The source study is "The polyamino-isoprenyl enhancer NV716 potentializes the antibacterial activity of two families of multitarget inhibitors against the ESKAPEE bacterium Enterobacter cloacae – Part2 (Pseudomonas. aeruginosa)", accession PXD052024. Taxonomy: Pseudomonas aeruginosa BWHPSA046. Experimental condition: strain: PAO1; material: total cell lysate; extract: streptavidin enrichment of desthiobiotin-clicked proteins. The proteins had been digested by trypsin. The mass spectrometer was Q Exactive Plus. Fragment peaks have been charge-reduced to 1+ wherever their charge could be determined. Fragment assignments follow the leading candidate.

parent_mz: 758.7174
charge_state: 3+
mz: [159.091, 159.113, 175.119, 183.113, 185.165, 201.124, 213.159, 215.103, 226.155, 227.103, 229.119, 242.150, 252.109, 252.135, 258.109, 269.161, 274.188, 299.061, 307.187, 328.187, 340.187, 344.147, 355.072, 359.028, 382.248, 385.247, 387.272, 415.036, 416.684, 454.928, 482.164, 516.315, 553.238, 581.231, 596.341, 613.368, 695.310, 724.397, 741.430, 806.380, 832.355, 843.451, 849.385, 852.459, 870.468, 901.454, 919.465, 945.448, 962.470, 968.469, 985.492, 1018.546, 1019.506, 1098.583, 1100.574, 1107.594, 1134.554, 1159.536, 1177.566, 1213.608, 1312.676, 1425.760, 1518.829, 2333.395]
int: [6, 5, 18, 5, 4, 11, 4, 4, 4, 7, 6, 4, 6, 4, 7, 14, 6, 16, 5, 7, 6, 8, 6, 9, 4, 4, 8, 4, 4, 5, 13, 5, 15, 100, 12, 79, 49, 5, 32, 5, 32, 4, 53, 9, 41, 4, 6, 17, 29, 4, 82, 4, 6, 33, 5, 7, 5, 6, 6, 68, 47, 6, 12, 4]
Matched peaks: 175.12 [y_1]; 274.19 [y_2]; 387.27 [y_3]; 516.32 [y_4]; 613.37 [y_5]; 307.19 [y_5++]; 741.43 [y_6]; 870.47 [y_7]; 985.49 [y_8]; 1098.58 [y_9]; 1213.61 [y_10]; 1312.68 [y_11]; 1425.76 [y_12]; 252.11 [b_2]; 482.16 [b_4]; 581.23 [b_5]; 849.39 [b_7]; 962.47 [b_8]; 596.34 [y_5-NH3]; 724.40 [y_6-NH3]; 852.46 [y_7-H2O]; 968.47 [y_8-NH3]; 832.36 [b_7-NH3]; 416.68 [b_7-NH3++]; 945.45 [b_8-NH3]; 1159.54 [b_10-NH3]; 553.24 [a_5]; 185.17 [internal IV-CO]; 201.12 [internal DL-CO]; 213.16 [internal IV]; 215.10 [internal DV]; 227.10 [internal PE]; 229.12 [internal DL]; 258.11 [internal EQ]; 269.16 [internal PK[Carbamyl]]; 328.19 [internal IVD]; 340.19 [internal PEI]; 344.15 [internal DLD]; 382.25 [internal PK[Carbamyl]I]
Possible peptides:
1) HNDDVPK[Carbamyl]IVDLDEQPEIVR: fairly confident
PTMs: carbamylation on K7; Chemical formula: C97H156N28O35; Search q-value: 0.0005; Protein match: Biosynthetic arginine decarboxylase (speA, Q9HUX1); Observed mass: 2273.130 Da